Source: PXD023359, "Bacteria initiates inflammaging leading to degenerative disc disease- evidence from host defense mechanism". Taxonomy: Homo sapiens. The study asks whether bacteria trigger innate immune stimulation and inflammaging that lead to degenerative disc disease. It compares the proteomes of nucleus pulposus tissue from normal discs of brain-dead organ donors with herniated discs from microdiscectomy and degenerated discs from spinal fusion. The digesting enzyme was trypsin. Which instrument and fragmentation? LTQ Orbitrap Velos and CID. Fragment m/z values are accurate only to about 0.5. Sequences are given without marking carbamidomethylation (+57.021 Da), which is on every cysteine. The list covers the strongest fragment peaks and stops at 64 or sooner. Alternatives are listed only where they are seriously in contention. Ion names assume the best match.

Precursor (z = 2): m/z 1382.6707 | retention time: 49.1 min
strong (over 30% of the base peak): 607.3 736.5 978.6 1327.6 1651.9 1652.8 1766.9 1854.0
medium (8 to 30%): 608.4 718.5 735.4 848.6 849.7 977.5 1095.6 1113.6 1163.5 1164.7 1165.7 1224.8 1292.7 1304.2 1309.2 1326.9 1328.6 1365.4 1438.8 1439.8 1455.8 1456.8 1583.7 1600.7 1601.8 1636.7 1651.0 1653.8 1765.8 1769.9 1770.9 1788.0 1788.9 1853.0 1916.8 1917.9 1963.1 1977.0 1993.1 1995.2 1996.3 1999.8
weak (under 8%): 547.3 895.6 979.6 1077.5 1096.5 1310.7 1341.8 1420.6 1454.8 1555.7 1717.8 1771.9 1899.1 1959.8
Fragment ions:
b6-H2O: 547.3
y5: 607.3
y5 M+1: 608.4
y6-NH3: 718.5
y6: 735.4
y7: 848.6
b9-NH3: 895.6
y8: 977.5
b11-H2O: 1095.6
b11: 1113.6
y9: 1163.5
b13-NH3: 1292.7
y10: 1326.9
b14-H2O: 1420.6
b14: 1438.8
b14 M+1: 1439.8
y11: 1455.8
y11 M+1: 1456.8
b15-H2O: 1583.7
y13: 1651.9
y13 M+1: 1652.8
y14: 1765.8
b16-H2O: 1769.9
b16: 1788.0
y15: 1853.0
b17-H2O: 1899.1
b17: 1916.8
b17 M+1: 1917.9
y16: 1999.8
Candidate: ASYSGVSLFSNPVQ[Deamidated]YWEIQPSTFR [75%]; alternatively anything else [25%]
Neutral mass: 2763.327 Da